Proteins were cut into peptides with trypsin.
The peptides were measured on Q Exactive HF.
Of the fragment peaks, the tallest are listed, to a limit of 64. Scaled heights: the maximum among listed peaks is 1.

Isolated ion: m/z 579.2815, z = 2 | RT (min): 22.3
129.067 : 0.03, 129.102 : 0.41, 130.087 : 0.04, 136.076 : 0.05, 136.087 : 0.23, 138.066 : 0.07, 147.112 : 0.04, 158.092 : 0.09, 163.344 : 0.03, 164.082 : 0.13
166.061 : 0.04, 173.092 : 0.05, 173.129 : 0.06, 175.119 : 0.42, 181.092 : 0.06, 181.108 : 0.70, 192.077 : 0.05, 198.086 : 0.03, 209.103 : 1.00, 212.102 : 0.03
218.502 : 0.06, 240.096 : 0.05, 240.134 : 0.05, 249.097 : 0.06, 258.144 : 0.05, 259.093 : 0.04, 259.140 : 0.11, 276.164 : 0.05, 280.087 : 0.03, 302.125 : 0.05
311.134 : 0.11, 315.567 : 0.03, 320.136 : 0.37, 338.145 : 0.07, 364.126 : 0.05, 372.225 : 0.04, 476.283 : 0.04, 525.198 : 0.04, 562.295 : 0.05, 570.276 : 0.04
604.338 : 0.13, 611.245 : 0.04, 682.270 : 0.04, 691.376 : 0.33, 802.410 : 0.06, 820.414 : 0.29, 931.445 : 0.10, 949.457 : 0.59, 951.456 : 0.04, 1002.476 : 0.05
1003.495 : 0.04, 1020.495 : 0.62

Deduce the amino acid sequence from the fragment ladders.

The precursor is at m/z 579.2815, its charge is 2+, and its neutral mass is 1156.548 Da.

y series, reading in from the C-terminus, initial value water plus a proton (19.018):
y1 175.119: +156.101 = R
y2 276.164: +101.045 = T
y4 476.283: +200.119 = a gap (could be L/I + S, or T + V, in either order)
y? 604.338: +128.055 = a gap (could be Q, or A + G, in either order)
y? 691.376: +87.038 = S
y? 820.414: +129.038 = E
y? 949.457: +129.043 = E
y? 1020.495: +71.038 = A
Final y -> MH+: 137.06 = H

In the b series, reading runs from the N-terminus and begins at a proton (1.007):
b2 209.103: +208.096 = a gap (could be A + H, in either order)
b3 338.145: +129.042 = E
b? 611.245: +273.100 = a gap (could be S + W, in either order)
b? 682.270: +71.025 = A

The complement of y 604.338 lies 57.02 from b 611.245: G

The steps fix HAEESGA<200.119>TR, where a mass stands for residues that they leave open.

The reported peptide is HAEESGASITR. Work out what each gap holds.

SI accounts for the 200.119 gap (calc. 200.116).
The whole peptide comes to 1156.547 Da, against 1156.548 measured.

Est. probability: 99%
Ion assignments: 129.067: int. GA, 158.092: y1-NH3, 175.119: y1, 181.108: a2, 209.103: b2, 259.093: int. EE, 259.140: y2-NH3, 276.164: y2, 320.136: b3-H2O, 338.145: b3, 372.225: y3-NH3, 476.283: y4, 570.276: p-H2O++, 604.338: y6, 611.245: b6, 682.270: b7, 691.376: y7, 802.410: y8-H2O, 820.414: y8, 931.445: y9-H2O, 949.457: y9, 1002.476: y10-H2O, 1020.495: y10